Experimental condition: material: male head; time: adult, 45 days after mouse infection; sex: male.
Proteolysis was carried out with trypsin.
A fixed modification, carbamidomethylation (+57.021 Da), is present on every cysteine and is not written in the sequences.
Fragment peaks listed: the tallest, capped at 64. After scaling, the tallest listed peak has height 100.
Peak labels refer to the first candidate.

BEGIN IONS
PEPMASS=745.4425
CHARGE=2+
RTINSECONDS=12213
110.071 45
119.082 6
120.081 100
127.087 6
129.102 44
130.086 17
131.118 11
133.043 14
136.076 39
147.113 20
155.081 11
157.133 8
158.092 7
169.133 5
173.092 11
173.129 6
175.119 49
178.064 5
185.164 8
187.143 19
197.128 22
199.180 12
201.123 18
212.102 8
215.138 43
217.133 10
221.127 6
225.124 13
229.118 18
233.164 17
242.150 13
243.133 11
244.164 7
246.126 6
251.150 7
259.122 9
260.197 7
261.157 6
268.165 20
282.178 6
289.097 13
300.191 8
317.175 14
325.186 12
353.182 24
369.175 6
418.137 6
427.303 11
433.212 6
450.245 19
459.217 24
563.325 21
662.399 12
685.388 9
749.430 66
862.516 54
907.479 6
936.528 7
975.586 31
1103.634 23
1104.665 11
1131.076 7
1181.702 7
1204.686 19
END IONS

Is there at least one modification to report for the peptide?
No modification to report.

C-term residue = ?
That is arginine (R).

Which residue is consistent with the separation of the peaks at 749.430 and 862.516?
They sit 113.086 apart, and that matches leucine or isoleucine (L/I) (residue mass 113.084).

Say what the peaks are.
* 175.119 = y1 +R
* 450.245 = y3 +FQ
* 563.325 = y4 +L
* 662.399 = y5 +V
* 749.430 = y6 +S
* 862.516 = y7 +I
* 975.586 = y8 +I
* 1204.686 = y10 +TQ
* 173.092 = b2 +AT
* 158.092 = y1-NH3
* 433.212 = y3-NH3
* 155.081 = b2-H2O
* 268.165 = b3-H2O
* 282.178 = internal ISV-H2O
* 300.191 = internal ISV
* 120.081 = imm(F)

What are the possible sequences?
ATLTQIISVLFQR
Estimated confidence: confident

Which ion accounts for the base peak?
Peak at m/z 120.081, assigned imm(F): the immonium ion of phenylalanine.

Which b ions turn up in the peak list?
b2.